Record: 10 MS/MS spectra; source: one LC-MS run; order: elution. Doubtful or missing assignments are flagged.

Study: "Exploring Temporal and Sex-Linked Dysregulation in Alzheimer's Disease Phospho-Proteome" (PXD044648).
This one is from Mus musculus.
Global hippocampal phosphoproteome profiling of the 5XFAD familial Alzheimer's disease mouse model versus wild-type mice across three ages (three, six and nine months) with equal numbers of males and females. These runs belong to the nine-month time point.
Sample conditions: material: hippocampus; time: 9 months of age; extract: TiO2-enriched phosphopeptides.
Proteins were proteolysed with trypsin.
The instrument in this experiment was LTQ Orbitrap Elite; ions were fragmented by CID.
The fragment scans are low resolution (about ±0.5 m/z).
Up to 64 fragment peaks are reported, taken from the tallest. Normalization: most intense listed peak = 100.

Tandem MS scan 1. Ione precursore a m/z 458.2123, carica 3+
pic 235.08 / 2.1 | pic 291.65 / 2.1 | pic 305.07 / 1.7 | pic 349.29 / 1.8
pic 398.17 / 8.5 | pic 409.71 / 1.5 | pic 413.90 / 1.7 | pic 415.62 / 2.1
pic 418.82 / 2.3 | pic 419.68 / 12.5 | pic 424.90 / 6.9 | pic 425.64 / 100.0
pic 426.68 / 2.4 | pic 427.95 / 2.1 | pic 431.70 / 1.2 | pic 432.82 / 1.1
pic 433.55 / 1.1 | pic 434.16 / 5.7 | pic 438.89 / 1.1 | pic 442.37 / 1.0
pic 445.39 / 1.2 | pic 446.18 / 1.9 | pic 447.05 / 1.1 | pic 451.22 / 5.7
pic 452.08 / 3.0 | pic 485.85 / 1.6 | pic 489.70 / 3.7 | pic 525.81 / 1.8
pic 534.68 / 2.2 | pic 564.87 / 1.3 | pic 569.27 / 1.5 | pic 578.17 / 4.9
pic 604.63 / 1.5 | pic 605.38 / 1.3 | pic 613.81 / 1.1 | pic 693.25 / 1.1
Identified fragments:
y(4): 434.16
b(6)(2+): 398.17
b(9)(2+): 534.68
b(4)-H3PO4(2+): 235.08
b(5)-H3PO4(2+): 291.65
parent-H3PO4(3+): 425.64
Candidates:
1. RRS[Phospho]SLDGSESAK 0.50
2. RRSS[Phospho]LDGSESAK 0.50
Neutral mass: 1371.615 Da

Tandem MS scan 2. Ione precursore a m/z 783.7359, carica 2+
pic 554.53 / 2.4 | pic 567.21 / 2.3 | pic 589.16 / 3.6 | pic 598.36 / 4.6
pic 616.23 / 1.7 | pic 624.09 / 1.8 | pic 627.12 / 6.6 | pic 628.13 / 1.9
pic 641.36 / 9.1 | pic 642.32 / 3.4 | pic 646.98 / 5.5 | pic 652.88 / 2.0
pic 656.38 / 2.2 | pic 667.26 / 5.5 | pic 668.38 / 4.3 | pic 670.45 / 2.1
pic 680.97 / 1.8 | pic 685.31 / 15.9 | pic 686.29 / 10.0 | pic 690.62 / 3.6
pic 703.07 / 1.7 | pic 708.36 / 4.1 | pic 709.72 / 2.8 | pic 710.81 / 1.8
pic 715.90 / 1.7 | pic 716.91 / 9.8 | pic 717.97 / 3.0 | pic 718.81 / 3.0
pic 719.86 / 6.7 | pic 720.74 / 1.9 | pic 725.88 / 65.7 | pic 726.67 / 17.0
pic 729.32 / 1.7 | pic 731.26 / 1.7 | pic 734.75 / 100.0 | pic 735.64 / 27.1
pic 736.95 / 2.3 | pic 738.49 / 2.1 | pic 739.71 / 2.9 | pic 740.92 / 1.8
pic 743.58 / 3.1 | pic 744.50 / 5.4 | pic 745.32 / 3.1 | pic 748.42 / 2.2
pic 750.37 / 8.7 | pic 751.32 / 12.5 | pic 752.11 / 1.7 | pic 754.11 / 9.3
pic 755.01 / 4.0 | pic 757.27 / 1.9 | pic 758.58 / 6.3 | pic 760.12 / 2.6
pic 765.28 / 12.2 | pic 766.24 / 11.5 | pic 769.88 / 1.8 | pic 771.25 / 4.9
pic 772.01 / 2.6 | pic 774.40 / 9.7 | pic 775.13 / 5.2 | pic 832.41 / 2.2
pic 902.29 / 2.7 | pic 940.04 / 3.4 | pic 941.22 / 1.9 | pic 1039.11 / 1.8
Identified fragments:
y(4): 627.12
y(6): 902.29
b(5)-H3PO4: 567.21
parent-H3PO4(2+): 734.75
y(4)+i: 628.13
Candidates:
1. WSSS[Phospho]HC[Carbamidomethyl]DC[Carbamidomethyl]C[Carbamidomethyl]C[Carbamidomethyl]K 0.60
2. WSS[Phospho]SHC[Carbamidomethyl]DC[Carbamidomethyl]C[Carbamidomethyl]C[Carbamidomethyl]K 0.35
Neutral mass: 1565.457 Da

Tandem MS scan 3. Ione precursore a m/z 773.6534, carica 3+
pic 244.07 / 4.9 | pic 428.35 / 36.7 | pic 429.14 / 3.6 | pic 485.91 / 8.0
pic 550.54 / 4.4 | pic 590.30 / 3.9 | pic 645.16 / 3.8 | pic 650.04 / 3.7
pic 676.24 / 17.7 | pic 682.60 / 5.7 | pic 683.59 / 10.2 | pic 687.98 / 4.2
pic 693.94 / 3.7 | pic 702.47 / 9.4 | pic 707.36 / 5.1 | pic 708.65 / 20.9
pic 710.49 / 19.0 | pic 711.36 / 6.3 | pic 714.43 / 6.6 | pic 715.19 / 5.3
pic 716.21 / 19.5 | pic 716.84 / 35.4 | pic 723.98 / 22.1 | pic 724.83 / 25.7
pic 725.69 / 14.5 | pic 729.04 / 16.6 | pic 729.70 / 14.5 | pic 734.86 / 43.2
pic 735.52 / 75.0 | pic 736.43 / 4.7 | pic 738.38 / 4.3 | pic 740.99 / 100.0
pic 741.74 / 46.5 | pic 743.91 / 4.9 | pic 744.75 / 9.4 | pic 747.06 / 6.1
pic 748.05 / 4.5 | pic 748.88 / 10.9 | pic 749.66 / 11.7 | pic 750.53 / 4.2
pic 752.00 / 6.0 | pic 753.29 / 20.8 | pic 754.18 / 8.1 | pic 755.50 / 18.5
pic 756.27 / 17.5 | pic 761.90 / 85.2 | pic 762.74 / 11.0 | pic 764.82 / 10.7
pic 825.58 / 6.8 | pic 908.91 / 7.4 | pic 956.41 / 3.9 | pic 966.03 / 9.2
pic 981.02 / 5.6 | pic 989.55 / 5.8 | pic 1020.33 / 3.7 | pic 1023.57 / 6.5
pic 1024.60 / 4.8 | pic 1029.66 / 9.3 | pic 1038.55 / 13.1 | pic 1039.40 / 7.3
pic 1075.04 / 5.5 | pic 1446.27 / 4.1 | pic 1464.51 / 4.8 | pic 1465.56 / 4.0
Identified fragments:
y(2): 244.07
y(8)(2+): 428.35
y(15)(2+): 825.58
y(16)(2+): 908.91
y(17)(2+): 966.03
y(18)(2+): 1023.57
b(13): 1464.51
b(19)(2+): 1038.55
y(19)-H2O(3+): 710.49
b(13)-H2O(2+): 723.98
b(19)-H3PO4(2+): 989.55
b(19)-H2O(2+): 1029.66
y(9)(2+) or y(14)-H3PO4(3+): 485.91
parent-H3PO4(3+): 740.99
Candidates:
1. ATTDNS[Phospho]PSS[Phospho]KAEDGPAKEEPK 0.65
2. ATTDNS[Phospho]PS[Phospho]SKAEDGPAKEEPK 0.25
3. ATTDNSPS[Phospho]S[Phospho]KAEDGPAKEEPK 0.05
Neutral mass: 2317.938 Da

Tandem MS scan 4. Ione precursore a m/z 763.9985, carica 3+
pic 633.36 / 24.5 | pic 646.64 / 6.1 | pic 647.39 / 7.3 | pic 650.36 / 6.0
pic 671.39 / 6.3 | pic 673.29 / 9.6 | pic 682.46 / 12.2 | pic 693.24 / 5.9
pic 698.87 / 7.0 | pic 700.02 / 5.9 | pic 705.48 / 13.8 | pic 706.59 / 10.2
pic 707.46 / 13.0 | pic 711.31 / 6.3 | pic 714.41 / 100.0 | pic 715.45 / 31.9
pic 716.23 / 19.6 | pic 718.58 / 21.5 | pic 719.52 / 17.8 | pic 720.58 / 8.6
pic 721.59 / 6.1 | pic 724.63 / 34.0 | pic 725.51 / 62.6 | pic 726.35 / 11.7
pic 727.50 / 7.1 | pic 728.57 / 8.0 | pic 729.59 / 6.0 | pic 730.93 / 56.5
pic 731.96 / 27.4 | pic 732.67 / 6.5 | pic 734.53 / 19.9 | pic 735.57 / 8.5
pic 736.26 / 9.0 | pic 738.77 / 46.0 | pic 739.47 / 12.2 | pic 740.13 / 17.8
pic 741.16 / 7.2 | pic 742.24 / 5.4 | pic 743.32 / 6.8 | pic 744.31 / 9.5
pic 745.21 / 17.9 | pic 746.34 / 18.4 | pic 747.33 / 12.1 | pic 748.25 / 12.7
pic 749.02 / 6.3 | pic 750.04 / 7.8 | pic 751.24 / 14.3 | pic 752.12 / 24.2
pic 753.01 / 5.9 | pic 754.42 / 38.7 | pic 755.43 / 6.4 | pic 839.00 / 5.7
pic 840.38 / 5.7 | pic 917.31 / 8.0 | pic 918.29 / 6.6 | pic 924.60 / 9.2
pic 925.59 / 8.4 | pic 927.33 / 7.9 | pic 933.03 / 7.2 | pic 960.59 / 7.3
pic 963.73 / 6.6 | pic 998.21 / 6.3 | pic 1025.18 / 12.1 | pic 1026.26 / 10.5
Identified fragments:
y(6): 673.29
y(7): 840.38
y(8): 927.33
y(12)(2+): 633.36
y(18)(2+): 933.03
b(14)(2+): 682.46
Candidates:
1. QPAEPGTSQEPGLASS[Phospho]PSGC[Carbamidomethyl]PR 0.70
2. QPAEPGTSQEPGLASSPS[Phospho]GC[Carbamidomethyl]PR 0.15
Neutral mass: 2288.974 Da

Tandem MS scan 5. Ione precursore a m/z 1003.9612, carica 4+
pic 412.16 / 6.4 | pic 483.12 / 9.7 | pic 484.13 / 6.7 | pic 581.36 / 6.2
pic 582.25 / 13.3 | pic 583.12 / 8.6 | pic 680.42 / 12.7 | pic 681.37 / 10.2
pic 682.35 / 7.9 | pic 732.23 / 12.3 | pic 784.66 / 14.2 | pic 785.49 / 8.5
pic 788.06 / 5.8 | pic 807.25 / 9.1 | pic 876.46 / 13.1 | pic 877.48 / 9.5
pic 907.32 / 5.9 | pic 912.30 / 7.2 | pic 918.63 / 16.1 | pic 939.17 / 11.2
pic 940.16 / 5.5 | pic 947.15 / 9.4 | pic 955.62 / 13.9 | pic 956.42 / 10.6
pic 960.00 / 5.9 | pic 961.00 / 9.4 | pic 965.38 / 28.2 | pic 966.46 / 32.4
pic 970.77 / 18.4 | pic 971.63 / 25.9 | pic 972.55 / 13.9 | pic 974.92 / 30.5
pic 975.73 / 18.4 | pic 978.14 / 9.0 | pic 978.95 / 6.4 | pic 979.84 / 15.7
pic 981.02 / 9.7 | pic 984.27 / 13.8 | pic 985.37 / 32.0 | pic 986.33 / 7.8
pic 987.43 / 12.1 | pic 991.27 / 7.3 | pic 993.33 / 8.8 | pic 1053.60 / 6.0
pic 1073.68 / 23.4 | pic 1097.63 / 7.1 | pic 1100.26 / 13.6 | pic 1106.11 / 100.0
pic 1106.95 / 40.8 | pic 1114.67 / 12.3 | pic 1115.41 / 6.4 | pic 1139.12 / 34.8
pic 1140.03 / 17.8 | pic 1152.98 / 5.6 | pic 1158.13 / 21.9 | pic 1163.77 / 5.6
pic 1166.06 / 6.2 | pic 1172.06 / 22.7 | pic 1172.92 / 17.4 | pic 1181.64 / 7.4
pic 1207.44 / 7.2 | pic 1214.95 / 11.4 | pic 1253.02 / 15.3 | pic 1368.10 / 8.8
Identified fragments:
y(9): 876.46
y(15)(2+): 784.66
y(18)(2+): 985.37
y(20)(2+): 1097.63
y(20)(3+): 732.23
y(22)(2+): 1181.64
y(22)(3+): 788.06
y(23)(3+): 807.25
y(26)(2+): 1368.10
y(26)(3+): 912.30
y(29)(3+): 993.33
y(32)(3+): 1106.11
y(33)(3+): 1139.12
y(34)(3+): 1172.06
b(4)-NH3: 412.16
b(5)-NH3: 483.12
b(6)-H2O: 581.36
b(6)-NH3: 582.25
b(7)-H2O: 680.42
parent-H3PO4(4+): 979.84
y(9)+i: 877.48
Candidates:
1. QENGAVVPLQAGDGEEGPAPQPHS[Phospho]PPSTKT[Phospho]PPANGAPPR 0.55
2. QENGAVVPLQAGDGEEGPAPQPHS[Phospho]PPS[Phospho]TKTPPANGAPPR 0.15
3. QENGAVVPLQAGDGEEGPAPQPHS[Phospho]PPST[Phospho]KTPPANGAPPR 0.10
Neutral mass: 4011.816 Da

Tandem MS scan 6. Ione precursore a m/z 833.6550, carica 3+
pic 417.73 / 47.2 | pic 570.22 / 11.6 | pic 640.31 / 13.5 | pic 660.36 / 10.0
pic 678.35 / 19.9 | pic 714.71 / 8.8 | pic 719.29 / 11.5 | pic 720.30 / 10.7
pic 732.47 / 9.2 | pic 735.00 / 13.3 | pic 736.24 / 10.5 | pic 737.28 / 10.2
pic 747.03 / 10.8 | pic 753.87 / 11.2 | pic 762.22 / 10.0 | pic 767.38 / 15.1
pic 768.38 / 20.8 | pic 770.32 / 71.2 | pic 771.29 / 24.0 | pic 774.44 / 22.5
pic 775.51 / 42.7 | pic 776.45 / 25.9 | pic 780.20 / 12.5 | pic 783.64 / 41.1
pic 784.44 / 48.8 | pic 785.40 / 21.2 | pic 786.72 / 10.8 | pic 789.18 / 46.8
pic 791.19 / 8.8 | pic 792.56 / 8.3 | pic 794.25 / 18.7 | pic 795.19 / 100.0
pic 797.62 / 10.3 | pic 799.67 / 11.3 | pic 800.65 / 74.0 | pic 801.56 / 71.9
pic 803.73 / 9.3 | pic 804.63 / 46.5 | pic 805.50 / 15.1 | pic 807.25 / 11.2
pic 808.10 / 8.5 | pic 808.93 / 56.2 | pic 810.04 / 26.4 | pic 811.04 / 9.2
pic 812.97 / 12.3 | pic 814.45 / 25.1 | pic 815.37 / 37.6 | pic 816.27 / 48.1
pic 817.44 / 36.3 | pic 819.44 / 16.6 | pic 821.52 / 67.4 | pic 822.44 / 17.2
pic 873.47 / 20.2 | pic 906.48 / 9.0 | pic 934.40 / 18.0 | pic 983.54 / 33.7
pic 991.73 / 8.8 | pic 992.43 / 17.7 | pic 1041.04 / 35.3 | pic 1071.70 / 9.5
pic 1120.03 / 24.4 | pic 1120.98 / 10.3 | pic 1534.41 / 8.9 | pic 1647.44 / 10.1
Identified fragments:
y(7)(2+): 417.73
y(12)(2+): 732.47
y(14)(2+): 873.47
y(16)(2+): 983.54
y(17)(2+): 1041.04
y(19)(2+): 1120.03
y(19)(3+): 747.03
y(6)-H2O: 719.29
y(16)-H3PO4(2+): 934.40
b(14)-H3PO4(2+): 784.44
b(16)-H3PO4(2+): 906.48
parent-H3PO4(3+): 800.65
Candidates:
1. EMGTDGYS[Phospho]DSEHYLPM[Oxidation]EGQTR 0.75
2. EMGTDGYSDS[Phospho]EHYLPM[Oxidation]EGQTR 0.10
Neutral mass: 2497.943 Da

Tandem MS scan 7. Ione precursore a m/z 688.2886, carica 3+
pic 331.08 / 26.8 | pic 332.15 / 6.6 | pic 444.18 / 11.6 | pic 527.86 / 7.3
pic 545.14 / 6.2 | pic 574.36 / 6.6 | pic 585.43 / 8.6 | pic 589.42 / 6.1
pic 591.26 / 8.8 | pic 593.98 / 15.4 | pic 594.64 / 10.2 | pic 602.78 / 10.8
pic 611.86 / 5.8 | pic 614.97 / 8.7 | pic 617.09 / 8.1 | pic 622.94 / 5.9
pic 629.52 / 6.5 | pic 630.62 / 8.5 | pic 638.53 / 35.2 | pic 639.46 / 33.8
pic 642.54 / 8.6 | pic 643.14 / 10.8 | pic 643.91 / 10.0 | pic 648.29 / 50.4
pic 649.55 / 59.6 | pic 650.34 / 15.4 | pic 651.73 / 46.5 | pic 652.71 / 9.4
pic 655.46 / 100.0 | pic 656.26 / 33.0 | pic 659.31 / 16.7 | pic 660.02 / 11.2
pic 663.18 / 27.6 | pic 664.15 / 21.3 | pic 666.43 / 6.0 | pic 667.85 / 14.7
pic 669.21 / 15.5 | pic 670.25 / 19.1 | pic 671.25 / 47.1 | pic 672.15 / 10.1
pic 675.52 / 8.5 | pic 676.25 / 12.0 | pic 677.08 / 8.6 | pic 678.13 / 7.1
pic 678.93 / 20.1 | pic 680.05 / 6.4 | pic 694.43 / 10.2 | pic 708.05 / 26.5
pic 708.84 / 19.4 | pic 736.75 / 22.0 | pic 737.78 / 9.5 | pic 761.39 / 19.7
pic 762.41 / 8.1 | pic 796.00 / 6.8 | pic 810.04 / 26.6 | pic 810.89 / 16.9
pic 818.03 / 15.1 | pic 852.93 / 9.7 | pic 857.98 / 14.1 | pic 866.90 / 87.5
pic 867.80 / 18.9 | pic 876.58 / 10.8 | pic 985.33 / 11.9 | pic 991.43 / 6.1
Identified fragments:
y(3): 331.08
y(4): 444.18
y(5): 591.26
y(6): 648.29
y(7): 761.39
y(8): 876.58
y(9): 991.43
b(10)(2+): 651.73
b(12)(2+): 736.75
b(14)(2+): 866.90
y(5)-NH3: 574.36
b(8)-H2O(2+): 527.86
b(9)-H3PO4(2+): 545.14
b(11)-H3PO4(2+): 659.31
b(14)-H3PO4(2+): 818.03
parent-H3PO4(3+): 655.46
y(7)+i: 762.41
Candidates:
1. RVHS[Phospho]DS[Phospho]ETDDIGFIPSK 0.95
Calculated monoisotopic mass: 2061.8446 Da; Explained intensity: 38%; Backbone bonds with an ion: 7 of 16; Neutral mass: 2061.844 Da

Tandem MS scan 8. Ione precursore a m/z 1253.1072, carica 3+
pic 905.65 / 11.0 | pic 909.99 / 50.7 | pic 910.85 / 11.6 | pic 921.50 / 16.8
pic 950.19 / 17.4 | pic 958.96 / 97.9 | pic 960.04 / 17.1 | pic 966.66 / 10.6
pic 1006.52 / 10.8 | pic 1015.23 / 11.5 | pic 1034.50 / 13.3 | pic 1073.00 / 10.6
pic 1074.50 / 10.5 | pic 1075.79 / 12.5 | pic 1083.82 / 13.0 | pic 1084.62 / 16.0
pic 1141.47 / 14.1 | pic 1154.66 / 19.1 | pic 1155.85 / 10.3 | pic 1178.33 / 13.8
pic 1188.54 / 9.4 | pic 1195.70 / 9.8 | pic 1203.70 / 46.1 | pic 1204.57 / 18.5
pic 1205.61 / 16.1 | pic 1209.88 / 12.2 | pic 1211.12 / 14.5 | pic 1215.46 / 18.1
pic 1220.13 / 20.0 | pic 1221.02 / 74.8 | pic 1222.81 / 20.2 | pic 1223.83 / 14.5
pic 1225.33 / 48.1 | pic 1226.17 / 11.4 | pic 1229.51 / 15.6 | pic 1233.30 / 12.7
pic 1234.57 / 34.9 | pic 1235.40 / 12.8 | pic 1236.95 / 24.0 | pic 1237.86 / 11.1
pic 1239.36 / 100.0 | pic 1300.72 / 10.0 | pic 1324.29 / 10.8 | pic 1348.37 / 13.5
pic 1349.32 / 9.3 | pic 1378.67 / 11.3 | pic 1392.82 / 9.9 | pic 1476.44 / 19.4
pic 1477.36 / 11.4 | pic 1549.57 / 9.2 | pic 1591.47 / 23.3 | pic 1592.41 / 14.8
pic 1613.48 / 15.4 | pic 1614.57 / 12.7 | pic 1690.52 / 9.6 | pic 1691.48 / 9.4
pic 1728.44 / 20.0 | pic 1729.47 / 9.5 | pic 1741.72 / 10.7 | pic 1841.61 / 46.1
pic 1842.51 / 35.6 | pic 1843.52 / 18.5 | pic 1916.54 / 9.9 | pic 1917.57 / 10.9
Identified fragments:
y(10): 1233.30
y(11): 1348.37
y(13): 1476.44
y(14): 1591.47
y(15): 1690.52
y(17): 1916.54
y(17)(2+): 958.96
y(18)(2+): 1015.23
y(19)(2+): 1073.00
b(14): 1613.48
b(15): 1728.44
b(16): 1841.61
b(16)(2+): 921.50
b(18)(2+): 1034.50
b(19)(2+): 1083.82
b(20)(2+): 1141.47
b(31)(2+): 1741.72
y(17)-H3PO4(2+) or y(16)(2+): 909.99
y(11)+i: 1349.32
y(13)+i: 1477.36
y(14)+i: 1592.41
b(14)+i: 1614.57
y(15)+i: 1691.48
b(15)+i: 1729.47
b(16)+i: 1842.51
y(17)+i: 1917.57
Candidates:
1. FSEM[Oxidation]M[Oxidation]DHMGGDEDVDLPEVDGADDDS[Phospho]QDSDDEK 0.30
2. FSEM[Oxidation]M[Oxidation]DHMGGDEDVDLPEVDGADDDSQDS[Phospho]DDEK 0.25
3. FSEMM[Oxidation]DHM[Oxidation]GGDEDVDLPEVDGADDDS[Phospho]QDSDDEK 0.15
4. FSEM[Oxidation]MDHM[Oxidation]GGDEDVDLPEVDGADDDS[Phospho]QDSDDEK 0.15
Neutral mass: 3756.300 Da

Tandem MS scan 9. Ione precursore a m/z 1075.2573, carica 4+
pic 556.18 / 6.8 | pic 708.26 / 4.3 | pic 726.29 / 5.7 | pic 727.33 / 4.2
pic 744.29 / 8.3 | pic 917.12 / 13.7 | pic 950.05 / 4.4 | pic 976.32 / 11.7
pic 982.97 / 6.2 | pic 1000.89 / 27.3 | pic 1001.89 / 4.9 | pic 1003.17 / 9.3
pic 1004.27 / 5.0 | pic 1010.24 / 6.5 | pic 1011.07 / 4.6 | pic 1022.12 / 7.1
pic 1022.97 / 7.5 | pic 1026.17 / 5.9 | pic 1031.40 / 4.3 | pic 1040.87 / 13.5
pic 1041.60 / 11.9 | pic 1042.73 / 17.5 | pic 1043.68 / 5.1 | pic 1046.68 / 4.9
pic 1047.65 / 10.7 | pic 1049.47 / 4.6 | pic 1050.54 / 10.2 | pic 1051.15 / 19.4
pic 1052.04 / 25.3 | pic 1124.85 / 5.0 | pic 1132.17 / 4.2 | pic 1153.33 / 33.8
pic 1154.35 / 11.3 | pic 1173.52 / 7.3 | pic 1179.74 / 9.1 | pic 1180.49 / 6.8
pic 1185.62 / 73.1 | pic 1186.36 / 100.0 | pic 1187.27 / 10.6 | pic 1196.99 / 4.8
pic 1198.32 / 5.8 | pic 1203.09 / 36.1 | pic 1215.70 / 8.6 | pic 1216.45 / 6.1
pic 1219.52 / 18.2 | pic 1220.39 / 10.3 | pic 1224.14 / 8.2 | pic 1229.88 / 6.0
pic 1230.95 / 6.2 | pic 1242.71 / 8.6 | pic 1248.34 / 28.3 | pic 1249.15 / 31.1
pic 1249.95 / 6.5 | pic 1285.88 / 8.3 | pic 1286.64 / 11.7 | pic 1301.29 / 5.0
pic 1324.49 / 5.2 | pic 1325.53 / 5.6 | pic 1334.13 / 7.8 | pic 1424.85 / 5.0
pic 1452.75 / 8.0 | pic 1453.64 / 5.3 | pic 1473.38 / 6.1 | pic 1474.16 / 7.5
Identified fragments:
y(11): 1242.71
y(13): 1452.75
y(21)(2+): 1173.52
y(22)(2+): 1224.14
y(26)(2+): 1473.38
y(31)(3+): 1153.33
y(32)(3+): 1185.62
y(33)(3+): 1219.52
y(34)(3+): 1248.34
b(5): 556.18
b(7): 744.29
b(10)-H2O: 1049.47
y(16)(2+) or b(26)-H3PO4(3+): 917.12
parent-H3PO4(4+): 1051.15
y(13)+i: 1453.64
Candidates:
1. TPEDISTPPEGTKPC[Carbamidomethyl]LQTPVTSERGS[Phospho]PIVQEPEEASEPK 0.30
2. TPEDISTPPEGTKPC[Carbamidomethyl]LQTPVTSERGSPIVQEPEEAS[Phospho]EPK 0.30
3. TPEDISTPPEGTKPC[Carbamidomethyl]LQTPVTS[Phospho]ERGSPIVQEPEEASEPK 0.05
Neutral mass: 4297.000 Da

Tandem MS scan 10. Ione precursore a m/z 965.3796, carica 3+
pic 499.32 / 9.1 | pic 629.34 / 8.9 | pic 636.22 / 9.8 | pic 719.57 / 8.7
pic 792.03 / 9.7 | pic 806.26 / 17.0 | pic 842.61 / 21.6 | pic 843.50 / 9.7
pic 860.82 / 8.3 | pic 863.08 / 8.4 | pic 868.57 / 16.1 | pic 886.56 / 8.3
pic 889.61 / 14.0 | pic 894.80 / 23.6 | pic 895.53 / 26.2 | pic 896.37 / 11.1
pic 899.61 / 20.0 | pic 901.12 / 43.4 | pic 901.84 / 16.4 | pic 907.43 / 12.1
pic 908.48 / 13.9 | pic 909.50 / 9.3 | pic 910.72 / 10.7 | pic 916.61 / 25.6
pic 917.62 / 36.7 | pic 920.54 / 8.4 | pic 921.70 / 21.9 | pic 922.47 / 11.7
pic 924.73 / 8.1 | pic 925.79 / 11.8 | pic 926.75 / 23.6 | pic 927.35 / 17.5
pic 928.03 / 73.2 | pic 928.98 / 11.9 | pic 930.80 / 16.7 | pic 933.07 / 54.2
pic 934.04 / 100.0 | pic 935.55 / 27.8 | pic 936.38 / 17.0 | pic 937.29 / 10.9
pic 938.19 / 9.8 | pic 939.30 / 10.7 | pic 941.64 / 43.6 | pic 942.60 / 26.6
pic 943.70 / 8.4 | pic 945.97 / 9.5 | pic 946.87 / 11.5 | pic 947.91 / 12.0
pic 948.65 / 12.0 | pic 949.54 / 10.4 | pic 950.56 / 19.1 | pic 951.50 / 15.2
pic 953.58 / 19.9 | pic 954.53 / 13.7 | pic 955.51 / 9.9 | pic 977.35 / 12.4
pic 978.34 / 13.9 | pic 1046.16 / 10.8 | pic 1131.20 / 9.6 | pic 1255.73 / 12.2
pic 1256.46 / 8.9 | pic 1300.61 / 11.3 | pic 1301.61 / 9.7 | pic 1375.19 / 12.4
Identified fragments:
y(9): 920.54
y(10): 977.35
y(15)(2+): 792.03
y(16)(2+): 842.61
y(17)(2+): 935.55
b(15)(2+): 895.53
b(9)-H3PO4: 927.35
b(16)-H2O(2+): 950.56
y(22)(2+) or y(23)-H3PO4(2+): 1256.46
parent-H3PO4(3+): 933.07
Candidates:
1. AVNVS[Phospho]EESEWTENSFQGGQEDGGDDK 0.60
2. AVNVSEES[Phospho]EWTENSFQGGQEDGGDDK 0.20
Neutral mass: 2893.117 Da